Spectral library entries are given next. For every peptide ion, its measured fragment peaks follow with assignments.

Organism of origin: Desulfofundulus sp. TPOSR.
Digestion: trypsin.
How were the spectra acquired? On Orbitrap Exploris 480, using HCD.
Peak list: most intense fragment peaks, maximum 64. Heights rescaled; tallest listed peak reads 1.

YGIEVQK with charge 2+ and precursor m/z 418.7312
101.072 → 0.03 [imm. Q]
104.716 → 0.01
119.050 → 0.03
120.082 → 0.02
129.103 → 0.06 [y1-H2O]
130.087 → 0.03 [y1-NH3]
136.066 → 0.02
136.076 → 1.00 [imm. Y]
143.119 → 0.03 [int. GI-CO]
147.045 → 0.06
147.114 → 0.07 [y1]
148.077 → 0.02
171.114 → 0.04 [int. GI]
193.098 → 0.07 [a2]
201.125 → 0.02
211.108 → 0.01
221.093 → 0.10 [b2]
228.135 → 0.04 [int. VQ]
240.137 → 0.03
243.135 → 0.03 [int. IE]
246.145 → 0.01
257.163 → 0.04 [y2-H2O]
258.146 → 0.06 [y2-NH3]
275.173 → 0.10 [y2]
300.156 → 0.09 [int. GIE]
334.177 → 0.02 [b3]
371.233 → 0.02
374.242 → 0.10 [y3]
399.227 → 0.06 [int. GIEV]
403.479 → 0.01
410.214 → 0.01 [precursor-NH3²⁺]
463.217 → 0.02 [b4]
485.277 → 0.05 [y4-H2O]
503.284 → 0.15 [y4]
527.286 → 0.02
616.371 → 0.17 [y5]
656.360 → 0.02 [y6-NH3]
673.390 → 0.55 [y6]
673.536 → 0.03
Estimated probability: 99%

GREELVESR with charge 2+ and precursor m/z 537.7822
101.071 → 0.07
102.056 → 0.09 [imm. E]
108.057 → 0.07
110.072 → 0.16
114.271 → 0.07
128.108 → 0.07
129.103 → 0.95
147.115 → 0.07
158.093 → 0.13 [y1-NH3]
173.093 → 0.09
173.130 → 0.16
175.120 → 0.49 [y1]
186.126 → 0.11
197.104 → 0.23 [b2-NH3]
201.125 → 0.13
244.131 → 0.17
245.126 → 0.15 [y2-NH3]
255.143 → 0.10
262.153 → 1.00 [y2]
359.205 → 0.07
379.733 → 0.07
391.198 → 0.13 [y3]
437.245 → 0.16
460.253 → 0.14
472.216 → 0.09 [b4]
487.772 → 0.33
490.260 → 0.09 [y4]
507.776 → 0.07
520.258 → 0.23
528.300 → 0.11
528.790 → 0.61
529.279 → 0.27
573.338 → 0.28
603.346 → 0.27 [y5]
656.376 → 0.08 [a6]
684.372 → 0.18 [b6]
685.387 → 0.08
691.999 → 0.07
701.434 → 0.08
704.818 → 0.10
717.385 → 0.20
718.399 → 0.09
732.384 → 0.21 [y6]
758.454 → 0.25
785.415 → 0.17 [a7]
801.409 → 0.28
813.416 → 0.83 [b7]
830.475 → 0.09
855.428 → 0.07
861.432 → 0.35 [y7]
873.480 → 0.41
900.462 → 0.10
917.495 → 0.12
974.521 → 0.13
Estimated probability: 99%

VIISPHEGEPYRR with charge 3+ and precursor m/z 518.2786
102.056 → 0.05 [imm. E]
110.072 → 0.05 [imm. H]
129.103 → 0.19
130.051 → 0.02
133.061 → 0.03
136.077 → 0.02 [imm. Y]
147.114 → 0.03
148.061 → 0.12
169.099 → 0.03
175.120 → 0.11 [y1]
185.166 → 0.40 [a2]
186.125 → 0.02
199.182 → 0.03
201.125 → 0.03 [int. IS]
213.161 → 0.17 [b2]
234.147 → 0.04
235.119 → 0.03 [int. PH]
247.133 → 0.03
274.190 → 0.09
348.509 → 0.02
364.164 → 0.02 [int. PHE]
380.861 → 0.07
388.730 → 0.02
389.209 → 0.03 [y6²⁺]
395.238 → 0.02
395.733 → 0.02
415.219 → 0.03
417.727 → 0.02
430.242 → 0.03
430.775 → 0.05
433.382 → 0.02
438.253 → 0.03
444.772 → 0.08
454.281 → 0.07
508.290 → 0.04
508.775 → 0.08
513.745 → 0.03 [y8-NH3²⁺]
522.256 → 0.10 [y8²⁺]
562.270 → 0.06 [y9-NH3²⁺]
567.716 → 0.02
570.784 → 0.33 [y9²⁺]
591.340 → 0.05 [y4]
605.291 → 0.02 [y10-H2O²⁺]
605.793 → 0.03 [y10-NH3²⁺]
606.880 → 0.04
614.300 → 0.39 [y10²⁺]
621.374 → 0.05
631.734 → 0.02
639.739 → 0.05
653.736 → 0.11
661.840 → 0.04 [y11-H2O²⁺]
662.341 → 0.06 [y11-H2O²⁺+i]
662.833 → 0.03
665.285 → 0.02
670.842 → 1.00 [y11²⁺]
727.385 → 0.15 [y12²⁺]
732.344 → 0.02
750.351 → 0.03
760.378 → 0.02 [y6-NH3]
776.433 → 0.02 [b7]
777.412 → 0.04
789.471 → 0.10
819.424 → 0.03
888.532 → 0.06
Estimated probability: 90%

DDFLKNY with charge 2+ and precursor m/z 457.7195
101.108 → 0.02 [imm. K]
102.056 → 0.04
110.072 → 0.03
119.051 → 0.02
120.081 → 1.00 [imm. F]
129.103 → 0.64
132.103 → 0.12
136.076 → 0.53 [imm. Y]
143.047 → 0.04
147.044 → 0.02
159.078 → 0.04
165.055 → 0.07
166.087 → 0.04
182.082 → 0.18 [y1]
185.057 → 0.47
197.130 → 0.02
203.067 → 0.33 [a2]
226.120 → 0.03
231.062 → 0.28 [b2]
233.168 → 0.08 [int. FL-CO]
235.110 → 0.06 [int. DF-CO]
242.188 → 0.15 [int. LK]
243.142 → 0.04
249.099 → 0.04
261.161 → 0.04 [int. FL]
263.106 → 0.03 [int. DF]
271.145 → 0.02
279.100 → 0.06 [y2-NH3]
296.126 → 0.13 [y2]
320.182 → 0.02
332.126 → 0.03
342.692 → 0.03 [y5²⁺]
350.139 → 0.02 [a3]
356.232 → 0.06 [int. LKN]
357.221 → 0.02
361.194 → 0.03
362.183 → 0.02
369.702 → 0.03
378.132 → 0.17 [b3]
379.207 → 0.06
389.258 → 0.03 [int. FLK]
407.194 → 0.08 [y3-NH3]
424.221 → 0.33 [y3]
435.197 → 0.04
445.209 → 0.03
449.258 → 0.02
491.214 → 0.02 [b4]
503.302 → 0.11 [int. FLKN]
504.292 → 0.06
520.280 → 0.04 [y4-NH3]
537.306 → 0.21 [y4]
618.323 → 0.02
639.360 → 0.03
653.312 → 0.02
654.297 → 0.06
667.349 → 0.05 [y5-NH3]
671.326 → 0.04
684.376 → 0.11 [y5]
715.343 → 0.04 [b6-H2O]
716.334 → 0.05 [b6-NH3]
733.363 → 0.07 [b6]
734.345 → 0.10
766.370 → 0.03
784.394 → 0.03
Estimated probability: 98%